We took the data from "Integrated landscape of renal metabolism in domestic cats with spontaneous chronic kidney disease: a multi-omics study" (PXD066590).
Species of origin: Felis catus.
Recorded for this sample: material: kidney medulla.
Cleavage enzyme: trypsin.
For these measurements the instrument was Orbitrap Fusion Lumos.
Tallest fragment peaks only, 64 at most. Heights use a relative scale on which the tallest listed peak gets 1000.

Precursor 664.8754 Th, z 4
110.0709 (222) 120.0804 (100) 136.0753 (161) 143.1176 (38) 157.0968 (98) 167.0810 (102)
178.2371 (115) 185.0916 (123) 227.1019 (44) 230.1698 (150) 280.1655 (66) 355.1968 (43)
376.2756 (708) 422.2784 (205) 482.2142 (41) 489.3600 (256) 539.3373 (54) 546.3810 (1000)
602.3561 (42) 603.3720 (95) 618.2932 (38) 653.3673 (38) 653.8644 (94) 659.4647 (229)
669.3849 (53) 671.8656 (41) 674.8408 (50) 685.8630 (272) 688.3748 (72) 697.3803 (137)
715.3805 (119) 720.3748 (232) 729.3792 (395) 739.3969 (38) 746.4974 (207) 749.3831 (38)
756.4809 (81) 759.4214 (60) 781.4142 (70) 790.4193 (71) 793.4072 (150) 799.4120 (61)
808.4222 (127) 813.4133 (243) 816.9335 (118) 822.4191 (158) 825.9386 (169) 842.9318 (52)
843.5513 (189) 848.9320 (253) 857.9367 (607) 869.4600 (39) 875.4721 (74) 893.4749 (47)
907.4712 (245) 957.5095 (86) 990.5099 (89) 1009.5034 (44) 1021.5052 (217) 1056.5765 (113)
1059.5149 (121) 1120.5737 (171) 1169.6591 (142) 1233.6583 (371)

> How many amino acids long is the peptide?
The peptide has 20 residues.

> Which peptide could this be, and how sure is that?
(+229.16)-M(+15.99)LISSEDVLHSWAVPSLGLK(+229.16) (0.99)

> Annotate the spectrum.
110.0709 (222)[immonium H] 120.0804 (100)[n/a] 136.0753 (161)[n/a] 143.1176 (38)[n/a] 157.0968 (98)[int PS-28] 167.0810 (102)[int PS-18]
178.2371 (115)[n/a] 185.0916 (123)[int PS] 227.1019 (44)[n/a] 230.1698 (150)[tag ion] 280.1655 (66)[n/a] 355.1968 (43)[int AVPS]
376.2756 (708)[y1] 422.2784 (205)[y6^2+] 482.2142 (41)[int HSWA] 489.3600 (256)[y2] 539.3373 (54)[n/a] 546.3810 (1000)[y3]
602.3561 (42)[n/a] 603.3720 (95)[b3] 618.2932 (38)[n/a] 653.3673 (38)[n/a] 653.8644 (94)[n/a] 659.4647 (229)[y4]
669.3849 (53)[n/a] 671.8656 (41)[n/a] 674.8408 (50)[n/a] 685.8630 (272)[b10^2+] 688.3748 (72)[n/a] 697.3803 (137)[n/a]
715.3805 (119)[n/a] 720.3748 (232)[b11-18^2+] 729.3792 (395)[b11^2+] 739.3969 (38)[n/a] 746.4974 (207)[y5] 749.3831 (38)[n/a]
756.4809 (81)[n/a] 759.4214 (60)[b5-18] 781.4142 (70)[n/a] 790.4193 (71)[n/a] 793.4072 (150)[n/a] 799.4120 (61)[n/a]
808.4222 (127)[n/a] 813.4133 (243)[b12-18^2+] 816.9335 (118)[n/a] 822.4191 (158)[b12^2+] 825.9386 (169)[n/a] 842.9318 (52)[n/a]
843.5513 (189)[y6] 848.9320 (253)[b13-18^2+] 857.9367 (607)[b13^2+] 869.4600 (39)[n/a] 875.4721 (74)[n/a] 893.4749 (47)[n/a]
907.4712 (245)[b14^2+] 957.5095 (86)[b7-64] 990.5099 (89)[b16-18^2+] 1009.5034 (44)[n/a] 1021.5052 (217)[b7] 1056.5765 (113)[b8-64]
1059.5149 (121)[n/a] 1120.5737 (171)[b8] 1169.6591 (142)[b9-64] 1233.6583 (371)[b9]

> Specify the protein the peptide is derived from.
Cytochrome c oxidase subunit 2 (MT-CO2, P48890), residues 152 to 171; it is shared, with other genes numbering 1.

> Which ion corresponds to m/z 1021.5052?
That's b7 at m/z 1021.5052, in other words the first 7 residues (MLISSED), charge 1+.

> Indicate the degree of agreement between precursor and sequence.
Against the calculated m/z of 664.8751, the error is +0.5 ppm.

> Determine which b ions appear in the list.
b3, b7, b8, b9, b10, b11, b12, b13 and b14.